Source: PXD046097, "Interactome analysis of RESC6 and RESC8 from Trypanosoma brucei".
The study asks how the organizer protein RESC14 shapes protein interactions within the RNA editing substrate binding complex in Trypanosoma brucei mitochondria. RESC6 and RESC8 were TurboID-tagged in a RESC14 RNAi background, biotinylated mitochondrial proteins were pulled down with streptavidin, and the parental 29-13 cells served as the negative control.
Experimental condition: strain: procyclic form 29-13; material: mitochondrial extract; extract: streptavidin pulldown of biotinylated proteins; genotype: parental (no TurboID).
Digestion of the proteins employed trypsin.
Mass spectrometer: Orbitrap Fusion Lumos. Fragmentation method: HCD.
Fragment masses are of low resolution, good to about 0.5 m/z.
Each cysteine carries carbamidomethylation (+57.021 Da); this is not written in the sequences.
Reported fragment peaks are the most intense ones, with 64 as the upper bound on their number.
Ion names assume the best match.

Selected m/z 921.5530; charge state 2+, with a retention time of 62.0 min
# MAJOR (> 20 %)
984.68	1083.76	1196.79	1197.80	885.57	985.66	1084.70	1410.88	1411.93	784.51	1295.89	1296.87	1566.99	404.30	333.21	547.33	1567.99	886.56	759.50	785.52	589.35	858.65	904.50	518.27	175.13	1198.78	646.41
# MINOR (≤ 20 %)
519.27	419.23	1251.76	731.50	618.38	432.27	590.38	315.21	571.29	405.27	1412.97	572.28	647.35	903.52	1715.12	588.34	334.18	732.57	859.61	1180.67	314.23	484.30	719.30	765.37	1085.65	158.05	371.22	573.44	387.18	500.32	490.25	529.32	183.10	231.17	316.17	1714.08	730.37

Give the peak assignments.
y1-17 158.05, y1 175.13, b3-18 315.21, b3 333.21, a4 404.30, b4 432.27, b5-18 529.32, b5 547.33, y5 573.44, a6 618.38, b6 646.41, a7 731.50, b7 759.50, y7 784.51, y7 M+1 785.52, b8 858.65, b8 M+1 859.61, y8 885.57, y8 M+1 886.56, y9 984.68, y9 M+1 985.66, y10 1083.76, y10 M+1 1084.70, y11 1196.79, y11 M+1 1197.80, b12-18 1251.76, y12 1295.89, y12 M+1 1296.87, y13 1410.88, y13 M+1 1411.93, y15 1566.99, y15 M+1 1567.99, y16 1714.08, y16 M+1 1715.12

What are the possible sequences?
KFGVDVLVVTPNLVVSR (prob. 0.99)